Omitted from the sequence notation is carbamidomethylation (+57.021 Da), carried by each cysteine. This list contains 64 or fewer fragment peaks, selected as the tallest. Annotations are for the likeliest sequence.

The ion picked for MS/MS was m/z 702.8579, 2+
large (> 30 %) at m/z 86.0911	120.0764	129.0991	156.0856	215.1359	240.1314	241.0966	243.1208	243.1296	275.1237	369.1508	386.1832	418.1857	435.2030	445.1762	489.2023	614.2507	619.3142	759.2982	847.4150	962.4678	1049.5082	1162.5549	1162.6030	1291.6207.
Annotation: 435.2030 (y3+ +CQK), 619.3142 (y5+ +LA), 962.4678 (y8+ +DEV), 1049.5082 (y9+ +S), 1162.5549 (y10+ +L), 1291.6207 (y11+ +E), 243.1296 (b2+ +IE), 215.1359 (a2+)
Candidates, best first:
1. IELSDEVLACQK (99%)
Elemental formula: C59H101N15O22S
Intensity explained: 34%
Backbone bonds with an ion: 6 of 11
Protein's organism: Helicobacter pylori
Observed mass: 1403.701 Da

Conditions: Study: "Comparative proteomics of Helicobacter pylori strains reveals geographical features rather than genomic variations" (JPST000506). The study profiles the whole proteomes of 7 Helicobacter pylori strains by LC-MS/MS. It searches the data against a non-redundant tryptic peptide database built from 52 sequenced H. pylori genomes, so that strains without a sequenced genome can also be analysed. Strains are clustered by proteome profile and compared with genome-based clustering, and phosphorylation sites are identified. Experimental condition: organism: Helicobacter pylori. Peptides were generated by digestion with trypsin.